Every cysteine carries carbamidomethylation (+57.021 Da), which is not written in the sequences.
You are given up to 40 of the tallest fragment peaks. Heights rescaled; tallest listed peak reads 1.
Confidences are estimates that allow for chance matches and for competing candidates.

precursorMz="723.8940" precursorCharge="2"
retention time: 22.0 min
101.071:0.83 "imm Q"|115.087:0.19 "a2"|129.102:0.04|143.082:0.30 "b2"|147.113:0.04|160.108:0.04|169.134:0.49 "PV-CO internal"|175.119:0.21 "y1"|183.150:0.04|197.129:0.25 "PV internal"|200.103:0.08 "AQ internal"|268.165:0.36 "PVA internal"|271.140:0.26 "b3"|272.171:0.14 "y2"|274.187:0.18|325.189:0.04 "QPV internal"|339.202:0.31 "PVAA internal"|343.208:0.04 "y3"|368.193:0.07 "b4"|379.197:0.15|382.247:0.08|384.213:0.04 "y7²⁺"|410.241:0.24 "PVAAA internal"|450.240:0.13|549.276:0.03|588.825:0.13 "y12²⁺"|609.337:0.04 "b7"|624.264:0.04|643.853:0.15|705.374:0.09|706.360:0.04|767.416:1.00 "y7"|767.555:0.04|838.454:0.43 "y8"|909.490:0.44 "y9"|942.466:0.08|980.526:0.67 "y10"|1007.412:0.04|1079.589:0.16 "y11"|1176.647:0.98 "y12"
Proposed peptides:
#1 AAQPVAAAPQQAAPR - confident, 99%
Matched intensity: 86%
Backbone bonds with an ion: 10 of 14
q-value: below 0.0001
Protein match: RDD domain-containing protein (MXAN_1131, Q1DD82)
Residues: 203-217
Taxon: Myxococcus xanthus
Neutral mass: 1445.773 Da

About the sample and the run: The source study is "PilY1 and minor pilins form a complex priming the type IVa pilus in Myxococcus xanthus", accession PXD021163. organism=Myxococcus xanthus DK 1622. Experimental condition: strain: DK1622 derivative. Digestion was done with trypsin. Spectra were acquired on Q Exactive.